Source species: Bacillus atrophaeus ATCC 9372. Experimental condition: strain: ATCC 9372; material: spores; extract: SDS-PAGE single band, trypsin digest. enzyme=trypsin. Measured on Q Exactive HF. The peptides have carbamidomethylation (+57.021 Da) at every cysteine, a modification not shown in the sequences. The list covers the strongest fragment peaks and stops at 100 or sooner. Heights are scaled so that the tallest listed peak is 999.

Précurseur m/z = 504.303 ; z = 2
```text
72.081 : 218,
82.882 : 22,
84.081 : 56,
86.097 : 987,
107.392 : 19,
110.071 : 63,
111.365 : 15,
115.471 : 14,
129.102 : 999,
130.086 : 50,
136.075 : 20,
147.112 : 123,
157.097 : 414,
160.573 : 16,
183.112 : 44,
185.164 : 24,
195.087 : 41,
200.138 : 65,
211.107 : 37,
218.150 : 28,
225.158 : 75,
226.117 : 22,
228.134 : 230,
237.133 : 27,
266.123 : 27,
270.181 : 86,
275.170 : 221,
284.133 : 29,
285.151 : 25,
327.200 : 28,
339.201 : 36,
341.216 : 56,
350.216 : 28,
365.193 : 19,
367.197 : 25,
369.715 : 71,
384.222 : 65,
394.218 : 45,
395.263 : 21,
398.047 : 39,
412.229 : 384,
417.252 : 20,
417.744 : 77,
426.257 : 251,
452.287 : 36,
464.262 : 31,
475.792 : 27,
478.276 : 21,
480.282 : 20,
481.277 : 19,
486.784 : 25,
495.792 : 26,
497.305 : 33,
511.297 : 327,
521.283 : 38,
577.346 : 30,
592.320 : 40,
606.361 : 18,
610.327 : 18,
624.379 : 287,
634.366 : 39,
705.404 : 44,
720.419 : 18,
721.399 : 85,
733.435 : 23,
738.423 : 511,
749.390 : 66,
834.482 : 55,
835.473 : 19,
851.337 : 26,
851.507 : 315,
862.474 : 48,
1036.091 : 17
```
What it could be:
1) GVLNLVHGAK (confidence 99%)
PTMs: none
Molecular formula: C45H78N14O12
Theoretical neutral mass: 1006.5924 Da
Intensity explained: 87%
Backbone bonds with an ion: 9 of 9
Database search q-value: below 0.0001
Source protein: Malonate-semialdehyde dehydrogenase (iolA, A0ABN3Z6U2)
Protein positions: 202-211
Measured neutral mass: 1006.591 Da
Order not fixed by the main ion series: none
Ions assigned:
  72.081 Imm-V
  84.081 Imm-K-NH3
  86.097 Imm-L/I
  110.071 Imm-H
  129.102 a2
  130.086 y1-NH3
  147.112 y1
  157.097 b2
  195.087 int. HG
  200.138 y2-H2O
  218.150 y2
  228.134 int. LN
  237.133 int. VH
  266.123 int. HGA
  270.181 b3
  275.170 y3
  327.200 int. VLN
  341.216 int. LNL
  350.216 int. LVH
  365.193 int. VHGA
  367.197 b4-NH3
  369.715 y7^2+
  384.222 b4
  394.218 y4-H2O
  412.229 y4
  417.744 y8-NH3^2+
  426.257 y8^2+
  464.262 int. NLVH
  475.792 y9^2+
  480.282 b5-NH3
  495.792 parent-NH3^2+
  497.305 b5
  511.297 y5
  624.379 y6
  721.399 y7-NH3
  733.435 b7
  738.423 y7
  834.482 y8-NH3
  851.507 y8